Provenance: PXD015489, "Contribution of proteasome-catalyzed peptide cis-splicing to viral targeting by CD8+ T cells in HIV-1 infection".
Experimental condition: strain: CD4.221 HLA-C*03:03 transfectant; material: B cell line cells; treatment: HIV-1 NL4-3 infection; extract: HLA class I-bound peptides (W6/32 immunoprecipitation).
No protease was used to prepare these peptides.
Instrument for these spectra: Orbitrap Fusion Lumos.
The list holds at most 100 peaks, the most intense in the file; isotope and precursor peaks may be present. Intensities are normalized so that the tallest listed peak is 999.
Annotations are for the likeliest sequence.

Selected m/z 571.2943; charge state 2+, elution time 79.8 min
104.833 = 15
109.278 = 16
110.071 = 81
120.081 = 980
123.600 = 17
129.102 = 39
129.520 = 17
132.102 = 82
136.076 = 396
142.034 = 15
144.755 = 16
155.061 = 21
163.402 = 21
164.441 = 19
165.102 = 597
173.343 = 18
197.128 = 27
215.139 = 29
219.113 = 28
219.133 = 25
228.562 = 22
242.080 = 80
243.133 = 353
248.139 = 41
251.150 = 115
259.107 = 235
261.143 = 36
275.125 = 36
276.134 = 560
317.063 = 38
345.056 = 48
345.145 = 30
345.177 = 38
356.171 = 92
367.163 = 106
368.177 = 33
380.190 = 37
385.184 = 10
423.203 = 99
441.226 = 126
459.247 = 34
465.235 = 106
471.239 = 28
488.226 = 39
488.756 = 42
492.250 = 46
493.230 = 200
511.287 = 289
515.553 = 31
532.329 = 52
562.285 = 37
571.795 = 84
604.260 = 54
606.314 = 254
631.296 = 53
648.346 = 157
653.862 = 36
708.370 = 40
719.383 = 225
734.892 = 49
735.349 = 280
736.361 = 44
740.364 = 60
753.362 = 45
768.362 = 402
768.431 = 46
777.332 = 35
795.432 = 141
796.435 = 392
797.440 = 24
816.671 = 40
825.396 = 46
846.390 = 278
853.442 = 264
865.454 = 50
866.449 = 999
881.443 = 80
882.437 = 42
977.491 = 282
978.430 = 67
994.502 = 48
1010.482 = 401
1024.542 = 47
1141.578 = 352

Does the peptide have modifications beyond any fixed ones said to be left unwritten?
No reportable modification.

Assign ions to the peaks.
110.071,H immonium
120.081,F immonium
132.102,y1
219.113,int FA
243.133,y2-H2O
248.139,a2
251.150,int HL
259.107,b2-NH3
261.143,y2
275.125,int HH
276.134,b2
356.171,int FAH
380.190,int HLE
423.203,b3
441.226,b7++
459.247,int AHHL
488.756,y8-H2O++
493.230,int FAHH
511.287,y4
562.285,precursor-H2O++
631.296,b5
648.346,y5
719.383,y6
740.364,a6
768.362,b6
853.442,a7
866.449,y7
881.443,b7
977.491,y8-NH3
994.502,y8
1010.482,b8
1141.578,precursor

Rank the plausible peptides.
FQFAHHLEL (confidence 0.99)

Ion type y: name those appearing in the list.
y1, y2, y4, y5, y6, y7 and y8.

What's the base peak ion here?
The signal at m/z 866.449 is annotated y7: the last 7 residues (FAHHLEL), charge 1+.

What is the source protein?
U3 small nucleolar RNA-associated protein 4 homolog (UTP4, Q969X6), residues 349 to 357.

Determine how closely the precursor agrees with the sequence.
The mass error is +2.1 ppm, as the calculated m/z is 571.2931.